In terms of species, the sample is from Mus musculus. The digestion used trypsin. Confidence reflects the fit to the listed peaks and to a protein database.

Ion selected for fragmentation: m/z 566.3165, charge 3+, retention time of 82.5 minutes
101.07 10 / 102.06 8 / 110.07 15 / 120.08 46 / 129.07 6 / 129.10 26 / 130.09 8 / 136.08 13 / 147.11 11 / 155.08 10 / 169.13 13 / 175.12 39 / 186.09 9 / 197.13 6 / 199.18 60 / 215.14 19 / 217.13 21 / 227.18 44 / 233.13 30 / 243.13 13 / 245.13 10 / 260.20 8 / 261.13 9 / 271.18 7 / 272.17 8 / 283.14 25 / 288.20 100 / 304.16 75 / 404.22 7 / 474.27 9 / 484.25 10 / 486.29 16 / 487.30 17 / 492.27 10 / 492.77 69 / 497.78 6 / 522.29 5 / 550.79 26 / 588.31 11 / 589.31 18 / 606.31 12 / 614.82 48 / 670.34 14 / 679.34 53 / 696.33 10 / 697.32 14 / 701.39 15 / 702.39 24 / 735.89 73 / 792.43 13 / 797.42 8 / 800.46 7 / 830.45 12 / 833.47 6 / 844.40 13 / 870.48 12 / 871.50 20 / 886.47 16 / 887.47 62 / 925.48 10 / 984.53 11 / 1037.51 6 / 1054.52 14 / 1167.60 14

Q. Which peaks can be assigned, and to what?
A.
175.12 y1
304.16 y2
522.29 y9++
550.79 y10++
614.82 y11++
679.34 y12++
735.89 y13++
792.43 y14++
227.18 b2
606.31 y11-NH3++
670.34 y12-H2O++
199.18 a2
101.07 Q immonium
102.06 E immonium

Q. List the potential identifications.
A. LLLEQGAAVNLRDER
Match confidence: 99%
Apparently also in the isolation window: FPGQLNADLR, charge 2, m/z 565.80; its peaks: b2 245.13, y2 288.20, y4 474.27, y5 588.31, y6 701.39, y8 886.47